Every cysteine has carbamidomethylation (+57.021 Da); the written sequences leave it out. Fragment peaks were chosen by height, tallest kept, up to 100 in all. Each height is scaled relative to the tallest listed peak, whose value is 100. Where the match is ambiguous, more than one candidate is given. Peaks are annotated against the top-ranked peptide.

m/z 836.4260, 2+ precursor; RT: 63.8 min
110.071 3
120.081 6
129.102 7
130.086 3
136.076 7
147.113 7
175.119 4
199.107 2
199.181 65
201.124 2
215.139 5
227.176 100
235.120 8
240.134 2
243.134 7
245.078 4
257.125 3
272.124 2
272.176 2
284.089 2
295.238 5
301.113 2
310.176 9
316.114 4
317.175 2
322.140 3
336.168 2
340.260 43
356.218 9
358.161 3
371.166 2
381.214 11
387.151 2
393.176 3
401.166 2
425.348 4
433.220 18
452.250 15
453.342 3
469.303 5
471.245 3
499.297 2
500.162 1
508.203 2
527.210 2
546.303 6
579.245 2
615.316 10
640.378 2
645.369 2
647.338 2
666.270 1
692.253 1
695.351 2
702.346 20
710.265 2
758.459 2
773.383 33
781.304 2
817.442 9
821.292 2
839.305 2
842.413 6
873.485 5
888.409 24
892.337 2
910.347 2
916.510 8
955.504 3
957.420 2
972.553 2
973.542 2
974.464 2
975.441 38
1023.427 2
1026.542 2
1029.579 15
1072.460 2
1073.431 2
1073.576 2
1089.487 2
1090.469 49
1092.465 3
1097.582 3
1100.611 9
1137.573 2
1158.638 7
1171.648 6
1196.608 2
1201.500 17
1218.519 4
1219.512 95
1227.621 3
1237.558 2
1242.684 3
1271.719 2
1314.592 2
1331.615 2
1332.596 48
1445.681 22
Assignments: 147.113 (y1) | 310.176 (y2) | 381.214 (y3) | 452.250 (y4) | 615.316 (y5) | 702.346 (y6) | 773.383 (y7) | 888.409 (y8) | 975.441 (y9) | 1090.469 (y10) | 1219.512 (y11) | 1332.596 (y12) | 1445.681 (y13) | 227.176 (b2) | 340.260 (b3) | 453.342 (b4) | 129.102 (y1-H2O) | 130.086 (y1-NH3) | 1072.460 (y10-H2O) | 1201.500 (y11-H2O) | 1314.592 (y12-H2O) | 199.181 (a2) | 425.348 (a4) | 215.139 (int IE-CO) | 243.134 (int IE) | 245.078 (int ED) | 322.140 (int ASY) | 356.218 (int LIE) | 358.161 (int IED) | 393.176 (int ASYA) | 469.303 (int LLIE) | 471.245 (int LIED) | 136.076 (imm. Y)
Proposed peptide: LLLIEDSN[Deamidated]ASYAAYK
Conf.: 99%
Modified residues: deamidation on N8
Molecular formula: C76H118N16O26
Observed mass: 1670.837 Da
Residues whose order the peaks leave open: none

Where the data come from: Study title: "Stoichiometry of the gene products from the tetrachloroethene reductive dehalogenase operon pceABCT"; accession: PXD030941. Cleaved with trypsin. Acquisition was done on Orbitrap Exploris 480.